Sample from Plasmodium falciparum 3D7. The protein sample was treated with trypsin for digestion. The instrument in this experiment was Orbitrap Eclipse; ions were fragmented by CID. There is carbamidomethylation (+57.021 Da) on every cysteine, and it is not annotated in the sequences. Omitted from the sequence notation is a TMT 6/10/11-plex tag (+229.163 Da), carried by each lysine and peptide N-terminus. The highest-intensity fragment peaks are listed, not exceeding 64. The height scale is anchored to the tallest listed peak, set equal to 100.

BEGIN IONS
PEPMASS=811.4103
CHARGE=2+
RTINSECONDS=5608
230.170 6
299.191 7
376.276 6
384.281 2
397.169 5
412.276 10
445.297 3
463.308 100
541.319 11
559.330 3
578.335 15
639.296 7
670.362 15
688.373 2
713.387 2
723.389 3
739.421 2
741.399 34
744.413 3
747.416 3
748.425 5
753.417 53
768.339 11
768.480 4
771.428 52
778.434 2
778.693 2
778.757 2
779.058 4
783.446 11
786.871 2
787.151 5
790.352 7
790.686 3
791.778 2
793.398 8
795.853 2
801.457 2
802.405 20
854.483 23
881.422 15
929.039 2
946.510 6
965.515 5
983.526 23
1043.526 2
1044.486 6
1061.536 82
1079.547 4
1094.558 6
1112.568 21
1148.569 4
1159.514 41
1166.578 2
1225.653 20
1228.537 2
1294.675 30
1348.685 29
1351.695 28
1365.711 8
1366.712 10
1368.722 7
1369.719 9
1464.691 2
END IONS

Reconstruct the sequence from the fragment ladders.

The neutral mass of the precursor (m/z 811.4103, 2+) is 1620.806 Da.

Reading from the C-terminal end, the y series starts at water plus a proton (19.018):
y1 376.276: +357.258 = K(+229.16)
y2 463.308: +87.032 = S
y3 578.335: +115.027 = D
y4 741.399: +163.064 = Y
y5 854.483: +113.084 = L/I
y6 983.526: +129.043 = E
y7 1112.568: +129.042 = E
y8 1225.653: +113.085 = L/I
From the end of the y ladder to the whole peptide (MH+): 396.16 = S(+79.97) with the terminal +229.16

From a start of one proton (1.007), the b ions read from the N-terminal end:
b1 397.169: +396.162 = S(+79.97) with the terminal +229.16
b3 639.296: +242.127 = a gap (could be E + L/I, in either order)
b4 768.339: +129.043 = E
b5 881.422: +113.083 = L/I
b6 1044.486: +163.064 = Y
b7 1159.514: +115.028 = D
From the final b ion to the whole peptide (MH+ minus water): 444.29 = a gap (could be K(+229.16) + S, in either order)

The match is S[+79.9663]IEEIYDSK (calculated mass 1620.805 Da). The ladders do not distinguish L from I.

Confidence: 99%
Assignments: [(230.170, "cleaved tag"), (376.276, "y1"), (397.169, "b1"), (412.276, "b2-H3PO4"), (445.297, "y2-H2O"), (463.308, "y2"), (541.319, "b3-H3PO4"), (578.335, "y3"), (639.296, "b3"), (670.362, "b4-H3PO4"), (723.389, "y4-H2O"), (741.399, "y4"), (768.339, "b4"), (783.446, "b5-H3PO4"), (802.405, "p-H2O++"), (854.483, "y5"), (881.422, "b5"), (946.510, "b6-H3PO4"), (965.515, "y6-H2O"), (983.526, "y6"), (1044.486, "b6"), (1061.536, "b7-H3PO4"), (1094.558, "y7-H2O"), (1112.568, "y7"), (1148.569, "b8-H3PO4"), (1159.514, "b7"), (1225.653, "y8"), (1228.537, "b8-H2O")]